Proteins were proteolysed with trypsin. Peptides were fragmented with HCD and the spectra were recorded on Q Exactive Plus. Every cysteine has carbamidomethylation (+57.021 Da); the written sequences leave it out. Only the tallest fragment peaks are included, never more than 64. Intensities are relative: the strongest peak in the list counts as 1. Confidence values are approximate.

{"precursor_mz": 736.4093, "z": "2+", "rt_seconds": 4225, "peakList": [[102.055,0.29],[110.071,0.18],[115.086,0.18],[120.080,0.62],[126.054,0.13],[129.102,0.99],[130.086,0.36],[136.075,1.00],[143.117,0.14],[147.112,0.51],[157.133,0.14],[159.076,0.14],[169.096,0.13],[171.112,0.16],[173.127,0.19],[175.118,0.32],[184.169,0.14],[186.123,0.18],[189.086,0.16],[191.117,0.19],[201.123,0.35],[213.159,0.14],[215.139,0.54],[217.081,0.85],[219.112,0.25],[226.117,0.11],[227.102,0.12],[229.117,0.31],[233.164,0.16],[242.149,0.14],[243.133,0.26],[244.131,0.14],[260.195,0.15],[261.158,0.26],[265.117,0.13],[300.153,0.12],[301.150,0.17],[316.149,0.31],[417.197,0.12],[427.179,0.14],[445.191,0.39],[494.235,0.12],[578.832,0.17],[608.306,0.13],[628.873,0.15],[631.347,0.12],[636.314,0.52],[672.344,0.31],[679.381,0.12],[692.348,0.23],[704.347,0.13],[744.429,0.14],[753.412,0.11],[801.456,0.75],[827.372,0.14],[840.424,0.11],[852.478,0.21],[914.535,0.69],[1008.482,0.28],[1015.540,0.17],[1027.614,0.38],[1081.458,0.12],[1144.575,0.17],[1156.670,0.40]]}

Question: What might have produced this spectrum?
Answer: SEVEILGIREAQK, confident, 98%

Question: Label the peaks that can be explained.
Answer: y(1) +K 147.11 | y(5) 631.35 | y(6) +I 744.43 | y(7) +G 801.46 | y(8) +L 914.54 | y(9) +I 1027.61 | y(10) +E 1156.67 | y(10)++ 578.83 | b(2) +SE 217.08 | b(3) +V 316.15 | b(4) +E 445.19 | y(1)-H2O 129.10 | y(1)-NH3 130.09 | b(4)-H2O 427.18 | a(2) 189.09 | a(4) 417.20 | Imm-E 102.06

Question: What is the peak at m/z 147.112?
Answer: You are looking at y(1) at m/z 147.112, which corresponds to the last residue (K), charge 1+.